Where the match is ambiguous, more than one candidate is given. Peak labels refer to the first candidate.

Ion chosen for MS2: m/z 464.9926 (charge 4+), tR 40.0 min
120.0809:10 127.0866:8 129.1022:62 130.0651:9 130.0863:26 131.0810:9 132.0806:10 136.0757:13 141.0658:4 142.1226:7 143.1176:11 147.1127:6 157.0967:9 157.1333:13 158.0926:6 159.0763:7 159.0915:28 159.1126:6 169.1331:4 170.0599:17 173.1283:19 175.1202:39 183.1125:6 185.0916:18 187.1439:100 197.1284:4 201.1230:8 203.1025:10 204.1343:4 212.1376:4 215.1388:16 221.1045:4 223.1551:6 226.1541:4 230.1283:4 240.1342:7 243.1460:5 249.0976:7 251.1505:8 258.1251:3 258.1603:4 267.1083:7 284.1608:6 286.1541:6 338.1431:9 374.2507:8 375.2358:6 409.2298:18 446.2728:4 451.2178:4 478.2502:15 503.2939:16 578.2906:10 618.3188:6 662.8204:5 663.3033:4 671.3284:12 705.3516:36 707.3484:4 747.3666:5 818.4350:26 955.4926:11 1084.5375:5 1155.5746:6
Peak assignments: y1 (175.1202), y3 (374.2507), y4 (503.2939), y5 (618.3188), y6 (705.3516), y7 (818.4350), y8 (955.4926), y8²⁺ (478.2502), y9 (1084.5375), y10 (1155.5746), y10²⁺ (578.2906), y11²⁺ (671.3284), b2 (215.1388), y1-NH3 (158.0926), y4-H2O²⁺ (243.1460), y11-NH3²⁺ (662.8204), b2-H2O (197.1284), a2 (187.1439), TV-CO internal (173.1283), TV-H2O internal (183.1125), TT-H2O internal (185.0916), TV internal (201.1230), TT internal (203.1025), HL-CO internal (223.1551), WA-CO internal (230.1283), EH-H2O internal (249.0976), HL internal (251.1505), WA internal (258.1251), VW-CO internal (258.1603), EH internal (267.1083), VW internal (286.1541), AEH internal (338.1431), Imm-W (159.0915)
Candidate: TLTTVWAEHLSDEAKR
Reliability: 99%
Alternative assignments: -
Mods: none
Chemical formula: C81H129N23O27
Theoretical neutral mass: 1855.9428 Da
Precursor mass error: -0.8 ppm
Explained intensity: 61%
Neutral mass: 1855.941 Da

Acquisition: Digestion of the proteins employed trypsin. MS/MS on Q Exactive, fragmentation by HCD.